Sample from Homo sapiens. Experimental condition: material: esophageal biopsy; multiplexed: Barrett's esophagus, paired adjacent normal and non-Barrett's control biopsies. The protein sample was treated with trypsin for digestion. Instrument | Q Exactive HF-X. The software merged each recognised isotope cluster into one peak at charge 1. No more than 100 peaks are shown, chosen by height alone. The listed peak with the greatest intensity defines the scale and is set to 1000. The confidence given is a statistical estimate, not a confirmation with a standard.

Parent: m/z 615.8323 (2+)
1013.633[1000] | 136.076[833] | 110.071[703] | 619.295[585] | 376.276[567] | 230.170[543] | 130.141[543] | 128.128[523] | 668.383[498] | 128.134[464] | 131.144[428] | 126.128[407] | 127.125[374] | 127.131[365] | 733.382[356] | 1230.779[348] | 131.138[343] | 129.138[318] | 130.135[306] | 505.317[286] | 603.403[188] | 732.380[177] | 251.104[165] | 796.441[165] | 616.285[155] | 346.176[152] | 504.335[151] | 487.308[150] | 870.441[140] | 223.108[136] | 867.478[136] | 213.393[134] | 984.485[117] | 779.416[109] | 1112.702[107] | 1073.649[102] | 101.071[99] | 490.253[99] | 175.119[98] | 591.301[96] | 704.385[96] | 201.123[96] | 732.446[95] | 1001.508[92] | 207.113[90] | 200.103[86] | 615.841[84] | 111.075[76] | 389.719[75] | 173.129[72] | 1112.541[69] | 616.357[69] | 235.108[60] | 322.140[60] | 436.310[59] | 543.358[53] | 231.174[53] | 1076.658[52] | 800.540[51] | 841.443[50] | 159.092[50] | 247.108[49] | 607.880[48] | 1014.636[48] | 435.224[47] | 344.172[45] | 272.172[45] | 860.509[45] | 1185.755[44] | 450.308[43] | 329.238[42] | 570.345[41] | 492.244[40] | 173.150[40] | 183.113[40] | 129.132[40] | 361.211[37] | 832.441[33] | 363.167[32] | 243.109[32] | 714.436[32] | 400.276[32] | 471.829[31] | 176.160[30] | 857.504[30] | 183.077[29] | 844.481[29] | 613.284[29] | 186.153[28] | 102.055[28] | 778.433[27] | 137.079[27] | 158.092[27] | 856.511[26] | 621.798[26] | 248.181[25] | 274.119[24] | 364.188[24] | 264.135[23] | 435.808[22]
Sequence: ISYAQYEK[+229.1629], firm, 99%
Theoretical neutral mass: 1229.6495 Da
Error: +0.4 ppm
Matched intensity: 54%
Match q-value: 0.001
Protein's organism: Homo sapiens
Stretches of unproven order: I1-S2
Matched peaks:
y1+ +K[+229.1629]: 376.276
y2+ +E: 505.317
y3+ +Y: 668.383
y4+ +Q: 796.441
y5+ +A: 867.478
b2+ +IS: 201.123
b3+ +Y: 364.188
b4+ +A: 435.224
y2-H2O+: 487.308
y4-H2O+: 778.433
y4-NH3+: 779.416
y4-H2O++: 389.719
b2-H2O+: 183.113
b3-H2O+: 346.176
a2+: 173.129
int(SYA): 322.140
int(YAQ): 363.167
imm(Q): 101.071
imm(E): 102.055
imm(Y): 136.076
intact tag: 230.170
reporter: 126.128
reporter: 127.125
reporter: 127.131
reporter: 128.128
reporter: 128.134
reporter: 129.132
reporter: 129.138
reporter: 130.135
reporter: 130.141
reporter: 131.138
reporter: 131.144
imm(Y) M+1: 137.079
intact tag M+1: 231.174